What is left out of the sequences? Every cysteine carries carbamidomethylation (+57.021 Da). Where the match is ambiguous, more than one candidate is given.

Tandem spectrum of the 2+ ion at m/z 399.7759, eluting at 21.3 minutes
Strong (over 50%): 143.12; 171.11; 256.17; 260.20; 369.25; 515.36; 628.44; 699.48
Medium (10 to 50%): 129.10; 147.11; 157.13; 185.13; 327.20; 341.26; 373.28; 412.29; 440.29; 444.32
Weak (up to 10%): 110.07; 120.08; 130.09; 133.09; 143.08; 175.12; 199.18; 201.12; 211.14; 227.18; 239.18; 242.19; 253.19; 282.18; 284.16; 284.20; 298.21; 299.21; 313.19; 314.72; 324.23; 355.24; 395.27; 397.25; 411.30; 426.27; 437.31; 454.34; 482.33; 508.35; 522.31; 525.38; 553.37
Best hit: VAIAALLK (almost certain)
PTMs: none | Formula: C38H71N9O9 | Theoretical neutral mass: 797.5375 Da | Precursor error: -0.3 ppm | Matched intensity: 85% | Bond coverage: 7 of 7 | Source protein: Small ribosomal subunit protein uS8 (rpsH, Q9KNZ8) | Species: Vibrio cholerae | Precursor neutral mass: 797.537 Da | Residues whose order the peaks leave open: none
Fragment assignments:
- 129.10: y1-H2O
- 130.09: y1-NH3
- 143.12: a2
- 147.11: y1
- 157.13: internal AI-CO
- 171.11: b2
- 185.13: internal AI
- 199.18: internal LL-CO
- 227.18: internal LL
- 242.19: y2-H2O
- 256.17: internal AIA
- 260.20: y2
- 284.20: b3
- 298.21: internal ALL
- 314.72: y6^2
- 327.20: internal AIAA
- 355.24: b4
- 369.25: internal IAAL
- 373.28: y3
- 444.32: y4
- 515.36: y5
- 628.44: y6
- 699.48: y7

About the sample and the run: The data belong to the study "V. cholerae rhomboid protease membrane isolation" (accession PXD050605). Species sampled: Vibrio cholerae O1 biovar El Tor str. N16961. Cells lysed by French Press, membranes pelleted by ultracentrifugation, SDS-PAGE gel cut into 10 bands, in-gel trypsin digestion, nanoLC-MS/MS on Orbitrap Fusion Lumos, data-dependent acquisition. Sample details: strain: N16961; material: membrane fraction; fraction: gel band 10. Cleaved with trypsin. Tandem mass spectra were obtained on Orbitrap Fusion Lumos.